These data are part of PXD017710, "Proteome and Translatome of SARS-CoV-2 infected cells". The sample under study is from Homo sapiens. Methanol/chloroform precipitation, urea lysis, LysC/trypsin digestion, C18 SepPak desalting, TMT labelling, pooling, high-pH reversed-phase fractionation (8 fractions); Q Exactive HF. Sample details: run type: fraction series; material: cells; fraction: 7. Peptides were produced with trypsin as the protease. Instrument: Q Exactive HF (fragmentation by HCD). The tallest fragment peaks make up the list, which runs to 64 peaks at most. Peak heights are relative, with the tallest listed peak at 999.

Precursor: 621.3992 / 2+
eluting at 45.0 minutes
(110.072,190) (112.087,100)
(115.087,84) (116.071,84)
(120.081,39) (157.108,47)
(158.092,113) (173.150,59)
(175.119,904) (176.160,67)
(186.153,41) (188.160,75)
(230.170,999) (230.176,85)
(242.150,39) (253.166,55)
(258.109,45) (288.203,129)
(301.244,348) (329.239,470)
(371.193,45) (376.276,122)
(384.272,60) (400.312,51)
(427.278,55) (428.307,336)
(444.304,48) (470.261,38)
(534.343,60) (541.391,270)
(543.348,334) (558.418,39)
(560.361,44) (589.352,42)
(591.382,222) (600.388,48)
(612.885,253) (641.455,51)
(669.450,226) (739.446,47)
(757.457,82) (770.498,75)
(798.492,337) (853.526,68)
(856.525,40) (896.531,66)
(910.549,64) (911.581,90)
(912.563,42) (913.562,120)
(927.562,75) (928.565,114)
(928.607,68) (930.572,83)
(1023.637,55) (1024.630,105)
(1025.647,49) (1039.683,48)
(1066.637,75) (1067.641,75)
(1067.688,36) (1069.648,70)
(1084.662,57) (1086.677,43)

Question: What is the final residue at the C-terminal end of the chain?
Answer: Residue: arginine (R).

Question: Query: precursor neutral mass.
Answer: M = (m/z − 1.00728) × 2 = 1240.784 Da.

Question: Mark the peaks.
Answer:
y(1): 175.119
y(3): 444.304
y(7): 913.562
b(1): 329.239
b(2): 428.307
b(3): 541.391
b(4): 669.450
b(5): 798.492
b(6): 911.581
b(7): 1067.688
b(7) 2+: 534.343
y(1)-H2O: 157.108
y(1)-NH3: 158.092
y(3)-NH3: 427.278
y(7)-NH3: 896.531
a(1): 301.244
a(2): 400.312
a(4): 641.455
a(5): 770.498
a(7): 1039.683
parent-NH3 2+: 612.885
int LQ: 242.150
int QE: 258.109
int LQE: 371.193
int VLQE: 470.261
immonium R-NH3: 112.087
cleaved tag: 230.170

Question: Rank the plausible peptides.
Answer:
1. (tmt)-VVLQELRR (0.99)